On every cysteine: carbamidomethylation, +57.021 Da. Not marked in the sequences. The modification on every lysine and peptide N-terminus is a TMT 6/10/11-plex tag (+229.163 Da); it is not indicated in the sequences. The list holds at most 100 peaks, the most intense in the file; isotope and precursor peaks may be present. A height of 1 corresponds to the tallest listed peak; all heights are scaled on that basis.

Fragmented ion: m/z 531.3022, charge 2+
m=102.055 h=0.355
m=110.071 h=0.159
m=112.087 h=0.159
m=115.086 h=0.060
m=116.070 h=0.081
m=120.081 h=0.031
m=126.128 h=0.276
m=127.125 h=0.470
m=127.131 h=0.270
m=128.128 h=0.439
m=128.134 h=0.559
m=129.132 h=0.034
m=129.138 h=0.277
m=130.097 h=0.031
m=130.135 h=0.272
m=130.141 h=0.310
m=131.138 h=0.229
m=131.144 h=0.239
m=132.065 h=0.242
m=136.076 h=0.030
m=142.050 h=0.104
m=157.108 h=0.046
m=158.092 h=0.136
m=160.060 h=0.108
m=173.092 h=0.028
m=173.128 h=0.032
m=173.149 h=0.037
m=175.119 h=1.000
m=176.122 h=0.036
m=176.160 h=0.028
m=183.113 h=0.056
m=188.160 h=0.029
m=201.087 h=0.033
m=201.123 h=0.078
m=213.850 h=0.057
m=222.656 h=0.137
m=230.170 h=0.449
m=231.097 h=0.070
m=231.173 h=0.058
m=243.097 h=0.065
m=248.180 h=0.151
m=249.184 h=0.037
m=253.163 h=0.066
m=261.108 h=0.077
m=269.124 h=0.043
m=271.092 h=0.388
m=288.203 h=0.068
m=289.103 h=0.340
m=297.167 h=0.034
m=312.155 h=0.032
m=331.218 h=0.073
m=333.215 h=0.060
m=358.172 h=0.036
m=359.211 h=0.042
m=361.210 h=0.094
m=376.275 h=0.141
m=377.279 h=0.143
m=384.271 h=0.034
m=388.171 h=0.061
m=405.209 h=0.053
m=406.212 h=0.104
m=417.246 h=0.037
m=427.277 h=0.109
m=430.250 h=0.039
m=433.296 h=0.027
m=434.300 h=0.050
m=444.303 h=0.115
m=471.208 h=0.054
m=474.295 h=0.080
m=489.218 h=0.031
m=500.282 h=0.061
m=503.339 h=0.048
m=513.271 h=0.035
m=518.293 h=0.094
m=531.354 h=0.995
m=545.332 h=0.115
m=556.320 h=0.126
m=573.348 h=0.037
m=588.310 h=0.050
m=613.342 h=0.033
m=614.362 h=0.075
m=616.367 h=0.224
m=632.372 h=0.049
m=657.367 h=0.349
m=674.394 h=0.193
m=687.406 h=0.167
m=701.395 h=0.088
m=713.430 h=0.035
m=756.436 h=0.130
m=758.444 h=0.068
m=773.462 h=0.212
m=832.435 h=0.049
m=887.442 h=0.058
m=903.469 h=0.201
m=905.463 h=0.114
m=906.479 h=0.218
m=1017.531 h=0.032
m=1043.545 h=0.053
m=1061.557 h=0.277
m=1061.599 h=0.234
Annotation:
y1 175.119
y6 588.310
y7 701.395
b1 361.210
b2 474.295
b3 545.332
b4 616.367
b5 687.406
b6 758.444
y1-H2O 157.108
y1-NH3 158.092
y3-NH3 358.172
a1 333.215
precursor 1061.599
imm E 102.055
imm R-NH3 112.087
intact tag 230.170
tag reporter 126.128
tag reporter 127.125
tag reporter 127.131
tag reporter 128.128
tag reporter 128.134
tag reporter 129.132
tag reporter 129.138
tag reporter 130.135
tag reporter 130.141
tag reporter 131.138
tag reporter 131.144
y1 isotope 176.122
intact tag isotope 231.173
Proposed peptide: MLAAAAER, very strong
Modified residues: only the fixed ones | Molecular formula: C42[13C]4H81N12[15N]O13S | Error: -0.3 ppm | Share of listed intensity explained: 48% | Bonds covered: 7 of 7 | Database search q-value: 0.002 | Protein match: E3 ubiquitin-protein ligase AMFR (AMFR, Q9UKV5) | Taxon: Homo sapiens | Precursor neutral mass: 1060.590 Da

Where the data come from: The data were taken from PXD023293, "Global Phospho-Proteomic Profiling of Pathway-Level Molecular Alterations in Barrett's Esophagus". The analysed material came from Homo sapiens. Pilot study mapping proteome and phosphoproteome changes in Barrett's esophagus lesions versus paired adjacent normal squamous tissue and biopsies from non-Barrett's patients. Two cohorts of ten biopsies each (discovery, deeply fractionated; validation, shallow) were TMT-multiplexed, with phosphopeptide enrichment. The sample: material: esophageal biopsy; multiplexed: Barrett's esophagus, paired adjacent normal and non-Barrett's control biopsies. Digestion protease: trypsin. The mass spectrometer was Q Exactive HF-X. Note that fragments of known charge are reported as if singly charged.